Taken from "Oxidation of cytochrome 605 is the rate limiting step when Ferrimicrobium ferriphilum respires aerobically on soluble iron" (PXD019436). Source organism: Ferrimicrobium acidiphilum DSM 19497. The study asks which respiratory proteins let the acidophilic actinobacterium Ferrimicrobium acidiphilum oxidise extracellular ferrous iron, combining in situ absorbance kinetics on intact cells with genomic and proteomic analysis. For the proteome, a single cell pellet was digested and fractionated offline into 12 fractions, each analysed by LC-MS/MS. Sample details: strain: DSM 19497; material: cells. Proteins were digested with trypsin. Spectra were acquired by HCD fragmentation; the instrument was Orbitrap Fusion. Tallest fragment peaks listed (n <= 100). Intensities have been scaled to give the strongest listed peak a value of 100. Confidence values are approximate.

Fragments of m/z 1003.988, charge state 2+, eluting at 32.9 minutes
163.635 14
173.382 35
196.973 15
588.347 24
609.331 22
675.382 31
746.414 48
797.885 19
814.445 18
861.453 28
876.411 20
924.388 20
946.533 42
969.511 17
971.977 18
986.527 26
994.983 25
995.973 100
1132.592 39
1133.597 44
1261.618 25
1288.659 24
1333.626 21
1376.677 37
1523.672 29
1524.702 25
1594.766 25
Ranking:
* LGLEAM[Oxidation]DEGESLASGTALAR (90%)
Calculated monoisotopic mass: 2005.9626 Da; Share of listed intensity explained: 49%; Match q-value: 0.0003; Protein's organism: Ferrimicrobium acidiphilum; Precursor neutral mass: 2005.961 Da; Stretches of unproven order: L1-E4, G9-E10, S11-L12, G15-R20
Annotation: 588.347 y6, 675.382 y7, 746.414 y8, 797.885 y16^2+, 946.533 y10, 994.983 precursor-18^2+, 1132.592 y12, 1133.597 y12 isotope, 1261.618 y13, 1376.677 y14, 1523.672 y15, 1594.766 y16